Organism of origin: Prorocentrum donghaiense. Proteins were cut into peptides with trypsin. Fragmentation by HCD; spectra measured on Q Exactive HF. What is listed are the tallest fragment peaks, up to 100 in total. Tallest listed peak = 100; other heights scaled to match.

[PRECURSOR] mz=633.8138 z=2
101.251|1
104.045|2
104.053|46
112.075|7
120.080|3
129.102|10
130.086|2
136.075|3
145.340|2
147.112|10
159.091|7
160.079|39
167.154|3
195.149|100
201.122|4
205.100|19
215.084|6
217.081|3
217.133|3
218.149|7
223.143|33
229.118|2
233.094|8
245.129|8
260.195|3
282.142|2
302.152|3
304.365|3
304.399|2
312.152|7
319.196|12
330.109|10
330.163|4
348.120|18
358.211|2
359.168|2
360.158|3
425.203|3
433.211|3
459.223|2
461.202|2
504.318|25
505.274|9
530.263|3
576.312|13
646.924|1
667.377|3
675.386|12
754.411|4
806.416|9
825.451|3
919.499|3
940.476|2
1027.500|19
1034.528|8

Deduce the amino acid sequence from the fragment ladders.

For precursor m/z 633.8138 and charge 2+: neutral mass 1265.613 Da.

y ladder from the C-terminus, baseline water + proton = 19.018:
y1 147.112: +128.094 = K
y2 218.149: +71.037 = A
y3 319.196: +101.047 = T
y4 505.274: +186.078 = W
y5 576.312: +71.038 = A
y6 675.386: +99.074 = V
y7 806.416: +131.030 = M
y8 919.499: +113.083 = L/I
y9 1034.528: +115.029 = D
Mass difference, last y ion to MH+: 232.09 = maybe M + T; order not shown

b ions in order from the N-terminus, measured from a proton (1.007):
b2 233.094: +232.087 = maybe M + T; order not shown
b3 348.120: +115.026 = D
b4 461.202: +113.082 = L/I

The steps fix (232.087 Da)DLMVAWTAK, where a mass stands for residues that they leave open. L is written for L/I.

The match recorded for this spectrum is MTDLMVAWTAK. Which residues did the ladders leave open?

MT weighs 232.088, for the gap of 232.087.
The whole peptide comes to 1265.615 Da, against 1265.613 measured.

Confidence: 99%
Matched peaks: [(147.112, "y1 +K"), (218.149, "y2 +A"), (319.196, "y3 +T"), (505.274, "y4 +W"), (576.312, "y5 +A"), (675.386, "y6 +V"), (806.416, "y7 +M"), (919.499, "y8 +L"), (1034.528, "y9 +D"), (233.094, "b2 +MT"), (348.120, "b3 +D"), (461.202, "b4 +L"), (129.102, "y1-18"), (130.086, "y1-17"), (201.122, "y2-17"), (215.084, "b2-18"), (330.109, "b3-18"), (205.100, "a2"), (433.211, "a4"), (302.152, "internal MVA"), (312.152, "internal TDL-18"), (330.163, "internal TDL"), (359.168, "internal AWT"), (360.158, "internal DLM"), (459.223, "internal DLMV"), (104.053, "imm. M"), (159.091, "imm. W")]